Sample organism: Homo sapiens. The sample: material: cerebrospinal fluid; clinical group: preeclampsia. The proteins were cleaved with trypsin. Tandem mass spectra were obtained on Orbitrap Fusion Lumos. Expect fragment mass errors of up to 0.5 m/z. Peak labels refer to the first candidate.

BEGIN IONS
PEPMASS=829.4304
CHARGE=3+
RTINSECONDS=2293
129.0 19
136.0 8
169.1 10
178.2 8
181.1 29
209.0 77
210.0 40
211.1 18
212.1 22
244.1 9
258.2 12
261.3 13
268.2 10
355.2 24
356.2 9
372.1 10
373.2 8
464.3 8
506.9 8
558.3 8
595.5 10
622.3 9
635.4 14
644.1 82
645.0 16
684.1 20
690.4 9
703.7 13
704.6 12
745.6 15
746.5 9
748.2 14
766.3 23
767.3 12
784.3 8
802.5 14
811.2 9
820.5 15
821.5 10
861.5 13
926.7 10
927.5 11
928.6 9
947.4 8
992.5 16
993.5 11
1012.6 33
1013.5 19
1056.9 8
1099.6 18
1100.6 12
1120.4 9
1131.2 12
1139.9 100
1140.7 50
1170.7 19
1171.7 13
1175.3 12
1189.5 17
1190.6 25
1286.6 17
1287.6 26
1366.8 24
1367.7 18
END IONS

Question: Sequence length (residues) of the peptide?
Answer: 24 amino acid residues.

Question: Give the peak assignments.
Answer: y2 +PK at 244.1 | y4 +YG at 464.3 | y7 +PAL at 745.6 | y8 +G at 802.5 | y10 +PL at 1012.6 | y10++ at 506.9 | y11 +S at 1099.6 | y12 +A at 1170.7 | y14 +PV at 1366.8 | y14++ at 684.1 | y15++ +K at 748.2 | y18++ +MPE at 926.7 | y22++ at 1139.9 | y23++ +A at 1175.3 | b2 +HA at 209.0 | b7 at 766.3 | b9 +PE at 992.5 | b10 +K at 1120.4 | b19-NH3++ at 947.4 | a2 at 181.1 | a11 at 1189.5 | y13++ or b6 at 635.4 | immonium Y at 136.0 | y7 13C at 746.5 | b7 13C at 767.3 | b9 13C at 993.5 | y10 13C at 1013.5 | y11 13C at 1100.6 | y12 13C at 1171.7 | y14 13C at 1367.7

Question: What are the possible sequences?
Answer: HAPAEEMPEKPVASPLGPALYGPK 99%

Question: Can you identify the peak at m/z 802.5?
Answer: The ion y8 gives the peak at m/z 802.5; it corresponds to the last 8 residues (GPALYGPK), charge 1+.

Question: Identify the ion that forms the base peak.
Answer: m/z 1139.9 = y22++; the last 22 residues (PAEEMPEKPVASPLGPALYGPK), charge 2+.

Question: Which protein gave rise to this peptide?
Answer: Proline-rich transmembrane protein 3 (PRRT3, Q5FWE3), residues 77 to 100.